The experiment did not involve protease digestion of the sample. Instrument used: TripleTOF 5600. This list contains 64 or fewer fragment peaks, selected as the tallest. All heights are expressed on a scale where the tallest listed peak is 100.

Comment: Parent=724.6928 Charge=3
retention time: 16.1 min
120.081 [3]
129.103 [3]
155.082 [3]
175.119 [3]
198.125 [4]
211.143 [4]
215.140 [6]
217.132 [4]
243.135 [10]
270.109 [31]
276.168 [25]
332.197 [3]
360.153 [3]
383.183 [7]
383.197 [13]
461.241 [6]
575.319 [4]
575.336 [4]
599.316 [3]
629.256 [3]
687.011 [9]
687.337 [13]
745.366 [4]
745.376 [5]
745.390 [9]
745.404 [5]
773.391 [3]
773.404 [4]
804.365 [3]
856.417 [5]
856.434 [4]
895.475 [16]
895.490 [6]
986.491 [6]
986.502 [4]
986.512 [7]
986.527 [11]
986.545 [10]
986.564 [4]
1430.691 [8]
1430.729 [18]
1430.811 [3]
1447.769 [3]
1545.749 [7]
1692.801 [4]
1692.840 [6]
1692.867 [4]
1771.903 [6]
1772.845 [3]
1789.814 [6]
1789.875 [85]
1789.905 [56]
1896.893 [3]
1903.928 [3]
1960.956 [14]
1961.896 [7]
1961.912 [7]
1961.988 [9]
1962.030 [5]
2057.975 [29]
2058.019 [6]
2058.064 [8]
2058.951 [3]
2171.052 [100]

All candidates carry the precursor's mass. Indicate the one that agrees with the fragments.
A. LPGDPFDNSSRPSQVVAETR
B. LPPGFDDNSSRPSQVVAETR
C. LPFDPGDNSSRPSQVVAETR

Select A (LPGDPFDNSSRPSQVVAETR).

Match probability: 99%
Fragment annotation:
120.081,Imm-F
175.119,y1
211.143,b2
270.109,int(PGD)
276.168,y2
360.153,int(DPF)
383.197,b4
575.319,y5
629.256,int(PGDPFD)
773.391,y14++
986.527,y9
1430.729,y13
1545.749,y14
1692.840,y15
1771.903,y16-H2O
1772.845,y16-NH3
1789.875,y16
1896.893,b18
1961.912,y18
2058.951,y19